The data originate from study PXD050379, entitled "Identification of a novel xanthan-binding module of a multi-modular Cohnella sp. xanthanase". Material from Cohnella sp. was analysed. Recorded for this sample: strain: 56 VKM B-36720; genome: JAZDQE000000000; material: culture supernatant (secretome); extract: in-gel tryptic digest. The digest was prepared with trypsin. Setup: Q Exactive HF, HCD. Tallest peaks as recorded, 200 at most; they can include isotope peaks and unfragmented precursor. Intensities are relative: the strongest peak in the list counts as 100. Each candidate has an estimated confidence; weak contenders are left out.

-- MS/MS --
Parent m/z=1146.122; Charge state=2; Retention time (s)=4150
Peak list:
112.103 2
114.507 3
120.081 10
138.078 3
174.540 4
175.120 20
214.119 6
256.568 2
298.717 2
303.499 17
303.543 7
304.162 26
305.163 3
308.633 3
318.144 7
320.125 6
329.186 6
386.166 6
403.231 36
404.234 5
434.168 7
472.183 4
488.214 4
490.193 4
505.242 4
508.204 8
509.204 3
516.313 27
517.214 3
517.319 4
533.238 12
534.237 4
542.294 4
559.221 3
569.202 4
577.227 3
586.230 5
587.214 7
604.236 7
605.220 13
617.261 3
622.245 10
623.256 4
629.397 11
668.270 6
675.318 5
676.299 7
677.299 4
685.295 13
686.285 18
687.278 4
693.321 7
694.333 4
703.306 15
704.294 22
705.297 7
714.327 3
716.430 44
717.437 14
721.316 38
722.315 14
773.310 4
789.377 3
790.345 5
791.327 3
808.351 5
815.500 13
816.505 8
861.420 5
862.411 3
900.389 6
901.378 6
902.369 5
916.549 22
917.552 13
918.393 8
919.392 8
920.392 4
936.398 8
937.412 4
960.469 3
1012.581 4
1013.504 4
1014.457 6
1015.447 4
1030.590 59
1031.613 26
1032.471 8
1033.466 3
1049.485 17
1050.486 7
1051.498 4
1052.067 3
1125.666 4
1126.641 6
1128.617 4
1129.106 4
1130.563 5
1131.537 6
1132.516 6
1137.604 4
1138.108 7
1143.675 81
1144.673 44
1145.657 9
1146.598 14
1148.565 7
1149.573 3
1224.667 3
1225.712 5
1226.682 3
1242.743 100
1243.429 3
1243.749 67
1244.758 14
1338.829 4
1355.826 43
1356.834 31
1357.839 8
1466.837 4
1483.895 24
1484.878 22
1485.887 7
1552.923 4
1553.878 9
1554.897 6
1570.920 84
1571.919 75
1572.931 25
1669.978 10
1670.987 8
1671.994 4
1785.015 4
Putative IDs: {"STFGDNVSQIVLNTVSLLVER": "very strong"}
Share of listed intensity explained: 79%
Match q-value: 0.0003
Protein match: ATP synthase subunit delta (atpH, A0ABT6TWB9)
Position in protein: 65-85
Order not fixed by the main ion series: S1-T2, F3-D5
Peaks accounted for: 1242.743 y11 | 1570.920 y14 | 1143.675 y10 | 1571.919 y14 iso1 | 1243.749 y11 iso1 | 1030.590 y9 | 716.430 y6 | 1144.673 y10 iso1 | 1355.826 y12 | 721.316 b7 | 403.231 y3 | 1356.834 y12 iso1 | 516.313 y4 | 304.162 y2 | 1572.931 y14 iso2 | 1483.895 y13 | 916.549 y8 | 704.294 b7-NH3 | 175.120 y1 | 1049.485 b10 | 703.306 b7-H2O | 722.315 b7 iso1 | 717.437 y6 iso1 | 1244.758 y11 iso2 | 917.552 y8 iso1 | 815.500 y7 | 605.220 b6-NH3 | 629.397 y5 | 120.081 imm. F | 622.245 b6 | 1669.978 y15 | 1553.878 y14-NH3 | 936.398 b9 | 816.505 y7 iso1 | 919.392 b9-NH3 | 1670.987 y15 iso1 | 1032.471 b10-NH3 | 1357.839 y12 iso2 | 508.204 b5 | 918.393 b9-H2O | 604.236 b6-H2O | 318.144 b3-H2O | 705.297 b7-NH3 iso1 | 1138.108 parent-NH3²⁺ iso1 | 434.168 int(FGDN) | 1050.486 b10 iso1 | 1148.565 b11 | 693.321 a7 | 386.166 int(GDNV) | 320.125 int(FGD) | 1131.537 b11-NH3 | 214.119 int(NV) | 1126.641 y10-NH3 | 790.345 b8-H2O | 404.234 y3 iso1 | 1225.712 y11-NH3 | 808.351 b8 | 1130.563 b11-H2O | 1012.581 y9-H2O | 1137.604 parent-NH3²⁺ | 1552.923 y14-H2O | 517.319 y4 iso1 | 1466.837 y13-NH3 | 1671.994 y15 iso2 | 920.392 b9-NH3 iso1 | 1125.666 y10-H2O | 1051.498 b10 iso2 | 490.193 b5-H2O | 1052.067 y19²⁺ | 791.327 b8-NH3 | 1033.466 b10-NH3 iso1 | 1149.573 b11 iso1 | 509.204 b5 iso1 | 305.163 y2 iso1